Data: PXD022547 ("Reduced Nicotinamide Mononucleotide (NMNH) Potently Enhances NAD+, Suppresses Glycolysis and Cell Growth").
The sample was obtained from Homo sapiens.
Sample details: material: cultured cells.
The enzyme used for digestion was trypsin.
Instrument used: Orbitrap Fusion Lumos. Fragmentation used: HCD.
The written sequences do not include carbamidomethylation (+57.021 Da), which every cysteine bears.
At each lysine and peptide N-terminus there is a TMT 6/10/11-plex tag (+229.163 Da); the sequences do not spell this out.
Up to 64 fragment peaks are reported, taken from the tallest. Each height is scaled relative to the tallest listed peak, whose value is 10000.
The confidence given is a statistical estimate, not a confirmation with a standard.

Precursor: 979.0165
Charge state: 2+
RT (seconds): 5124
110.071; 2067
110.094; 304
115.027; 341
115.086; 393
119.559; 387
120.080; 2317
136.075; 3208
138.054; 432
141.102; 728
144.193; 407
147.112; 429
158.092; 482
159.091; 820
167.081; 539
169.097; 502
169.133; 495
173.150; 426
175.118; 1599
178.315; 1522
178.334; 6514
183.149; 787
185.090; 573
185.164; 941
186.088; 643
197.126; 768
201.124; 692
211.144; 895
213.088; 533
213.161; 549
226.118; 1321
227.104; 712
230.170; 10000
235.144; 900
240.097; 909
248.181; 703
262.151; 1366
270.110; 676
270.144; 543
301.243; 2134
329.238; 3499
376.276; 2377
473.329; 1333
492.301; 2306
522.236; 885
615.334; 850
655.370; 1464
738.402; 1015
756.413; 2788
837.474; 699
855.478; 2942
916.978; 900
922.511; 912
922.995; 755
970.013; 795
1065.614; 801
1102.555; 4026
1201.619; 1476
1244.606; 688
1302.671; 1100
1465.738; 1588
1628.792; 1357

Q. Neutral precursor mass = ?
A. Neutral mass = 2 × (m/z − 1.00728) = 1956.018 Da.

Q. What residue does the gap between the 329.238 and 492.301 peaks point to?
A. The residue matching the gap of 163.063 is tyrosine (Y), residue mass 163.063.

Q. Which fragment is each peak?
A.
| m/z | ion |
|---|---|
| 175.12 | y1 |
| 262.15 | y2 |
| 522.24 | y4 |
| 1102.56 | y9 |
| 1201.62 | y10 |
| 1302.67 | y11 |
| 1465.74 | y12 |
| 1628.79 | y13 |
| 329.24 | b1 |
| 492.30 | b2 |
| 655.37 | b3 |
| 756.41 | b4 |
| 855.48 | b5 |
| 1065.61 | b7 |
| 158.09 | y1-17 |
| 738.40 | b4-18 |
| 837.47 | b5-18 |
| 301.24 | a1 |
| 970.01 | prec-18^2+ |
| 169.13 | int(VP-28) |
| 183.15 | int(PL-28) |
| 197.13 | int(VP) |
| 201.12 | int(TV) |
| 211.14 | int(PL) |
| 136.08 | imm Y |
| 230.17 | tag ion |

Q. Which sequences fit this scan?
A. VYYTVPLIQEMESR
Confidence: firm

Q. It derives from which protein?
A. Protein NipSnap homolog 2 (NIPSNAP2, O75323), residues 262 to 275.

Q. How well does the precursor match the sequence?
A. The calculated m/z comes out at 979.0187, for an error of -2.3 ppm.

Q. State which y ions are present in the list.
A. y1, y2, y4, y9, y10, y11, y12 and y13.

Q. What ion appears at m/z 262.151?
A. m/z: 262.151 | Ion: y2 | Description: the last 2 residues (SR), charge 1+